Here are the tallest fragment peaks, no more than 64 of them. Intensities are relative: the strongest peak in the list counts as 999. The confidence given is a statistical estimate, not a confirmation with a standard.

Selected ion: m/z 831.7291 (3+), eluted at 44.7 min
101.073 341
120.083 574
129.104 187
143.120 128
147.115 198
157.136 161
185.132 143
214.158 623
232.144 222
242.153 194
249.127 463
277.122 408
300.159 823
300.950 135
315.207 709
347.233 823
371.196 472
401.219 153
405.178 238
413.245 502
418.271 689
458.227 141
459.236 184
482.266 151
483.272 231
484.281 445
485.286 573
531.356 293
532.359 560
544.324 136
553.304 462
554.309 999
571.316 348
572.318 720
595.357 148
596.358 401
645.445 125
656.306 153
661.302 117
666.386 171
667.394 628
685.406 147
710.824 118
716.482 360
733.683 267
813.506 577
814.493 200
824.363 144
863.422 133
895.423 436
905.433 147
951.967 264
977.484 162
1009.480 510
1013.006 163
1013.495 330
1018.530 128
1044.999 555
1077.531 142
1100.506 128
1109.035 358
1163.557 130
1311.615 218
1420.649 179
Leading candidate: FEQADITTRPM(+15.99)SYLYAENDGR
Estimated confidence: 90%
Lower-ranked matches: none in contention
Molecular formula: C107H161N29O38S | Calculated mass: 2492.1278 Da | Precursor mass error: +15.1 ppm | Intensity explained: 29% | Cleavages seen: 9 of 20 | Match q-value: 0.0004 | Measured neutral mass: 2492.165 Da | Order taken from the database: F1-E2, T7-S12, Y13-L14, A16-D19, G20-R21
Peak labels:
mz,ion
101.073,immonium Q
120.083,immonium F
232.144,y2
249.127,a2
277.122,b2
300.159,int(ADI)
405.178,b3
661.302,y6
824.363,y7
863.422,y15-CH4SO 2+
895.423,y15 2+
951.967,y16 2+
977.484,y17-CH4SO 2+
1009.480,y17 2+
1013.006,y18-CH4SO 2+
1044.999,y18 2+
1100.506,y9
1109.035,y19 2+

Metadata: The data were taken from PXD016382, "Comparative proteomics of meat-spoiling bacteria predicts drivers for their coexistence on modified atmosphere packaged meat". The digestion used trypsin. Measured on Q Exactive HF-X (HCD).